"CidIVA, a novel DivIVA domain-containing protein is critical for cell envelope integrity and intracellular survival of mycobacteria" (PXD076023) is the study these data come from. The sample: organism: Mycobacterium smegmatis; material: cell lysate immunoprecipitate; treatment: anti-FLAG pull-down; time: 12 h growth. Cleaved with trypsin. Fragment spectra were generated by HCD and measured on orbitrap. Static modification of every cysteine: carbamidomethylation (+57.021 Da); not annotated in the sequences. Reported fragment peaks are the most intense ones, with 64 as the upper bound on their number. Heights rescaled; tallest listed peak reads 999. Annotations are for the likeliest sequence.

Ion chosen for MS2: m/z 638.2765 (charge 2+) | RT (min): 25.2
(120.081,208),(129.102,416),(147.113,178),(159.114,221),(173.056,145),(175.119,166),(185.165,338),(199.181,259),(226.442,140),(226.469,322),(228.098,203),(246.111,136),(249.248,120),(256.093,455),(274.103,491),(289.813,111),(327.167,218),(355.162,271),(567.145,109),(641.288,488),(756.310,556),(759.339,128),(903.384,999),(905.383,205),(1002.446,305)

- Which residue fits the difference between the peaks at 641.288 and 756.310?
  The spacing comes out at 115.022. That corresponds to aspartate (D), residue mass 115.027.

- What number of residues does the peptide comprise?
  Residues: 11.

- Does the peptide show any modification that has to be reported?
  Negative.

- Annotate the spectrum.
  175.119 y1 +R; 641.288 y5; 756.310 y6 +D; 903.384 y7 +F; 1002.446 y8 +V; 173.056 b2 +DG; 274.103 b3 +T; 256.093 b3-H2O; 355.162 b4-H2O; 246.111 a3; 120.081 immonium F

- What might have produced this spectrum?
  DGTVFDSSYER, 99%